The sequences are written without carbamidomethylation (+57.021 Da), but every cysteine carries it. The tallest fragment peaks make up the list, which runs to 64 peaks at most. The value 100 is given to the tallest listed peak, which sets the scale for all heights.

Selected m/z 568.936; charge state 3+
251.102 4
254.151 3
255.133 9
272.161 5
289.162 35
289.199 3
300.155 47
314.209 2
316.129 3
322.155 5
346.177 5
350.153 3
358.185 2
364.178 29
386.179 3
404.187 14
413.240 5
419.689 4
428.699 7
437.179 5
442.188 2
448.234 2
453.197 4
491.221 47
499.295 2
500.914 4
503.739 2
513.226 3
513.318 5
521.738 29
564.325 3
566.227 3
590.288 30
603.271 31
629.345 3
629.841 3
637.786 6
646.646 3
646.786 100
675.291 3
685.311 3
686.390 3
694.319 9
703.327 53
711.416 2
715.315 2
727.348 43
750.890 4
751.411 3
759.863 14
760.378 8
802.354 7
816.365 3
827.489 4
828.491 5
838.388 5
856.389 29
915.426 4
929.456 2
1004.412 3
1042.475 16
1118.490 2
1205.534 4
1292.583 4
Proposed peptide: DALLSYWEHVSN[+0.9840]GGR
Reliability: confident
Chemical formula: C75H109N21O25
Calculated mass: 1703.7903 Da
Explained intensity: 83%
Bond coverage: 11 of 14
Precursor neutral mass: 1703.786 Da
Peak assignments:
mz,ion
251.102,int(SY)
272.161,a3
289.162,y3
300.155,b3
314.209,int(LLS)
316.129,int(WE)
322.155,int(YW-CO)
350.153,int(YW)
364.178,y7++
386.179,y4-H2O
404.187,y4
413.240,b4
428.699,y8++
437.179,int(SYW)
491.221,y5
513.226,y9-NH3++
521.738,y9++
566.227,int(SYWE)
590.288,y6
603.271,y10++
637.786,y11-H2O++
646.786,y11++
694.319,y12-H2O++
703.327,y12++
727.348,y7
759.863,y13++
838.388,y8-H2O
856.389,y8
1042.475,y9
1205.534,y10

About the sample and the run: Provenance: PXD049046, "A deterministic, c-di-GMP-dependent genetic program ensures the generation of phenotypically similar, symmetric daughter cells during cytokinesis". organism=Myxococcus xanthus. Experimental condition: material: cells; treatment: biotin 100 µM and cephalexin 35 µg/ml; time: 4 h; medium: 1% CTT liquid medium; extract: streptavidin enrichment of biotinylated proteins, on-bead tryptic digest. Proteolysis: trypsin. Fragmentation was carried out by HCD, with Orbitrap Exploris 480 as the instrument.